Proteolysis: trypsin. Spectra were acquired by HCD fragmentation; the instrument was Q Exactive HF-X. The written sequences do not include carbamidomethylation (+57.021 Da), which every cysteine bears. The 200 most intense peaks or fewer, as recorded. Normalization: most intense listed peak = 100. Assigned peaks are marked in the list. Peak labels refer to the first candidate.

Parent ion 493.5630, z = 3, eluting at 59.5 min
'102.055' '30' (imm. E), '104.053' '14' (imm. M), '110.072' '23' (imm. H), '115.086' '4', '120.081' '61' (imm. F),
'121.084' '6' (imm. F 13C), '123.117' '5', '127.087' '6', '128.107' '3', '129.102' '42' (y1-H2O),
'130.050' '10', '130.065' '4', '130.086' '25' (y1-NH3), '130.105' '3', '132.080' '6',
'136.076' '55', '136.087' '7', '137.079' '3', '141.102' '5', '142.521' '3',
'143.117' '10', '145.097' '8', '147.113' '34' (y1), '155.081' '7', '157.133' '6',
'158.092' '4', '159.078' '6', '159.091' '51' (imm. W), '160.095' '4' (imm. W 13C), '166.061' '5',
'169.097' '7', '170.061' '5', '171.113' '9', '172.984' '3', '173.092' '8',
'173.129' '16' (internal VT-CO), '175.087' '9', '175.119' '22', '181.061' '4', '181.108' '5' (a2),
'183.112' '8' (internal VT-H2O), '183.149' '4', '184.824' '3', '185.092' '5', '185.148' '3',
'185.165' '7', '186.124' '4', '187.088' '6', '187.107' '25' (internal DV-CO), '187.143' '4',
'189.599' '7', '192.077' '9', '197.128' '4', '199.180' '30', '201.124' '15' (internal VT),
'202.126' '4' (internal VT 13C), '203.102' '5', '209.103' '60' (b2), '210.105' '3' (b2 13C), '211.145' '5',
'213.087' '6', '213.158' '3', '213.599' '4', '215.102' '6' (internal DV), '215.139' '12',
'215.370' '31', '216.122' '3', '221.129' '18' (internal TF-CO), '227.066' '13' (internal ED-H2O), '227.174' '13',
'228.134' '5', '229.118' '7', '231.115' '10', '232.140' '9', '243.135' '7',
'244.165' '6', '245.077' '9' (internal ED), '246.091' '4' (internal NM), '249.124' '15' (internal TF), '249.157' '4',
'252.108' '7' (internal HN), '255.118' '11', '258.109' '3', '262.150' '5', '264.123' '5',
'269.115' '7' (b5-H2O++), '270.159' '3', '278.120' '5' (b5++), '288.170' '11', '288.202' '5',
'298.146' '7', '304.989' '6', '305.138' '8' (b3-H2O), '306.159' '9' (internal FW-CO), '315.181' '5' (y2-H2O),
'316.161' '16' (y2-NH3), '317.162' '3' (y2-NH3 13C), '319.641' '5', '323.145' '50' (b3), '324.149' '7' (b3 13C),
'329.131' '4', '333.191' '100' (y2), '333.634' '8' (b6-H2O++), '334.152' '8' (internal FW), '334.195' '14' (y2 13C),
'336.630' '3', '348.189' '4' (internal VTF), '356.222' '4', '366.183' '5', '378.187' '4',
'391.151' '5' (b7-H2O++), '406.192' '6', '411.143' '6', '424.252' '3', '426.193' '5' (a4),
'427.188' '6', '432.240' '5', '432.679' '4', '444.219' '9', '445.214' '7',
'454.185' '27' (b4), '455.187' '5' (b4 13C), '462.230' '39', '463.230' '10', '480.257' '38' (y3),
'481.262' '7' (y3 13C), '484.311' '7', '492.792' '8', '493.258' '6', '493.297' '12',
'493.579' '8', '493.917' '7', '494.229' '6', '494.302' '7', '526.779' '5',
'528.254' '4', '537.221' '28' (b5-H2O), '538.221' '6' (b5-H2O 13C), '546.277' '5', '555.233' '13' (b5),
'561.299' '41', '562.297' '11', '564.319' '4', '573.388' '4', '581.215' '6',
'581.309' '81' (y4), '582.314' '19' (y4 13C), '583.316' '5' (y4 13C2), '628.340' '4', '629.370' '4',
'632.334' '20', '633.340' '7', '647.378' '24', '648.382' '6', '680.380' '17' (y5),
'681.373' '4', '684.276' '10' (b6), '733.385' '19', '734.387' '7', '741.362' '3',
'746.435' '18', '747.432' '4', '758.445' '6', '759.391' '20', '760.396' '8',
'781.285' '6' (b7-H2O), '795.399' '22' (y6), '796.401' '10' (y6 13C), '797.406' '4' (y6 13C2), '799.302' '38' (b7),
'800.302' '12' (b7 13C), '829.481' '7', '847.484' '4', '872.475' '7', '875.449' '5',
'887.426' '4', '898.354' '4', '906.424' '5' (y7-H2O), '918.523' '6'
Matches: {"AHNMTEDVTFWK": "secure, 99%"}
Monoisotopic mass: 1477.6660 Da; Measured neutral mass: 1477.667 Da; Order not fixed by the main ion series: A1-H2